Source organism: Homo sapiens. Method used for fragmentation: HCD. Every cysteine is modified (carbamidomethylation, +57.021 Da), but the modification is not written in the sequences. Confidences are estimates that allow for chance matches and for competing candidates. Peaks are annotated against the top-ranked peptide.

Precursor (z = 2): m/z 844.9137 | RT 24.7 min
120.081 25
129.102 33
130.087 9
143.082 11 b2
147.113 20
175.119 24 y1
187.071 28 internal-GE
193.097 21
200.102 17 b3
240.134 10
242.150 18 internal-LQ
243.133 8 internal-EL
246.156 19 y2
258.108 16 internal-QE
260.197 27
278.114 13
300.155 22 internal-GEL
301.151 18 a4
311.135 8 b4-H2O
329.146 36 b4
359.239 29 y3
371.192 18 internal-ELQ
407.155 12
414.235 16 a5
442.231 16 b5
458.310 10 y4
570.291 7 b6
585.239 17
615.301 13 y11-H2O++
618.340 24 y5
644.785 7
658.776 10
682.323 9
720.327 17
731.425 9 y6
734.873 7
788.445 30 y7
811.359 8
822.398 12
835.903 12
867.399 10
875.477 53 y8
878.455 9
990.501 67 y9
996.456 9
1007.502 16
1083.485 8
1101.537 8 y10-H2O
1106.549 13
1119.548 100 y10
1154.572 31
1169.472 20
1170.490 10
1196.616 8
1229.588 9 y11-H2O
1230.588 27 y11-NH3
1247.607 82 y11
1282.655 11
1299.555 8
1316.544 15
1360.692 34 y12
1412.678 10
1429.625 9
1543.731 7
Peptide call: AAGELQEDSGLCVLAR [firm]
Modifications: only the fixed ones | Monoisotopic mass: 1687.8199 Da | Backbone bonds with an ion: 14 of 15 | Source protein: EF-hand domain-containing protein D2 (EFHD2, Q96C19) | Protein's organism: Homo sapiens | Precursor neutral mass: 1687.813 Da